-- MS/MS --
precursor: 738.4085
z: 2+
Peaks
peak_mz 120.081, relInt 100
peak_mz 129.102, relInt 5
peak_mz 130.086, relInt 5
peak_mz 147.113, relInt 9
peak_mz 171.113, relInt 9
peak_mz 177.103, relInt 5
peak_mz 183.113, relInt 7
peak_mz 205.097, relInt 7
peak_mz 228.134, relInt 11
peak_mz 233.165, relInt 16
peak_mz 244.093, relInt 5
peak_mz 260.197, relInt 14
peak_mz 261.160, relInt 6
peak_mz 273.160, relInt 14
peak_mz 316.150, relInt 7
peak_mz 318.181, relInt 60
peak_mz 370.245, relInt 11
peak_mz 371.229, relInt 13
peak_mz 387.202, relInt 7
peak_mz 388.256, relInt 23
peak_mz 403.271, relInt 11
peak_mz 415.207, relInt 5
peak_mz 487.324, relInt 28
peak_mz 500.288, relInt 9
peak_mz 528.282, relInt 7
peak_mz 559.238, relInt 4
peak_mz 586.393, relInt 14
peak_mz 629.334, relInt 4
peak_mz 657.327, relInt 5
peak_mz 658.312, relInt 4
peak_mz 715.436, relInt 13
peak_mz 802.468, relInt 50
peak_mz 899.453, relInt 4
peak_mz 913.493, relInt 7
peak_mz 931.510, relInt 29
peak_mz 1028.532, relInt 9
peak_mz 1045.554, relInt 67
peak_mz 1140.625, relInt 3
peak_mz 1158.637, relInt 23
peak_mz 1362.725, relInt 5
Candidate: LGFLNESEVVQLK, firm, 99%
Modifications: none | Calculated mass: 1474.8031 Da | Backbone bonds with an ion: 12 of 12 | Neutral mass: 1474.802 Da
Fragment assignments:
Imm-F: 120.081
y9: 1045.554
b3: 318.181
y7: 802.468
y8: 931.510
y4: 487.324
y3: 388.256
y10: 1158.637
internal-FL-CO: 233.165
y5: 586.393
y2: 260.197
y3-NH3: 371.229
y6: 715.436
internal-LN: 228.134
y3-H2O: 370.245
y9-NH3: 1028.532
y1: 147.113
b2: 171.113
b5-NH3: 528.282
internal-SEV: 316.150
internal-GF: 205.097
y8-H2O: 913.493
internal-FL: 261.160
y1-H2O: 129.102
internal-GF-CO: 177.103
internal-NE: 244.093
y1-NH3: 130.086
b6-NH3: 657.327
y12: 1362.725
y10-H2O: 1140.625

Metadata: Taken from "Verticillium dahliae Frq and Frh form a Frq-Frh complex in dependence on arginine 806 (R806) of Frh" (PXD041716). This one is from Verticillium dahliae JR2. Sample details: strain: JR2; material: mycelium; medium: simulated xylem medium; time: 2 days; extract: GFP pull-down eluate. Peptides were produced with trypsin as the protease. Instrument used: Q Exactive HF. Processing: isotope clusters collapsed and converted to charge 1; other peaks left as measured.